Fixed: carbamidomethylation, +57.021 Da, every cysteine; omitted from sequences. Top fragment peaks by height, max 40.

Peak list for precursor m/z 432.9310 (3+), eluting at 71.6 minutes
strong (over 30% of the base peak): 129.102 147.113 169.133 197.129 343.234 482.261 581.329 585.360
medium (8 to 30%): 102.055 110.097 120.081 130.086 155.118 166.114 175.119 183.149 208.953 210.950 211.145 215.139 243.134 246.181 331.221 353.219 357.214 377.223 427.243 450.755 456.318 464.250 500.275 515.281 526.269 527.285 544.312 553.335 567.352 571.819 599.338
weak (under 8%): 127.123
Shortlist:
1. EIKEVIELPVK (secure)
PTMs: none
Molecular formula: C60H105N13O18
Share of listed intensity explained: 71%
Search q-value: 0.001
Protein match: 26S proteasome regulatory subunit 8 (PSMC5, P62195)
Location: 160-170
Organism: Homo sapiens
Precursor neutral mass: 1295.771 Da
Order taken from the database: E1-I2, K3-E4
Annotation: 102.06 -> a1 | 129.10 -> y1-H2O | 130.09 -> y1-NH3 | 147.11 -> y1 | 169.13 -> int. PV-CO | 183.15 -> int. LP-CO | 197.13 -> int. PV | 211.15 -> int. LP | 215.14 -> a2 | 243.13 -> b2 | 246.18 -> y2 | 343.23 -> y3 | 353.22 -> b3-H2O | 357.21 -> int. KEV | 456.32 -> y4 | 482.26 -> b4-H2O | 500.28 -> b4 | 567.35 -> y5-H2O | 581.33 -> b5-H2O | 585.36 -> y5 | 599.34 -> b5

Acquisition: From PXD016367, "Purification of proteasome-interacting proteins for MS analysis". Derived from Homo sapiens. Proteolysis was carried out with trypsin. Acquisition: HCD on Q Exactive.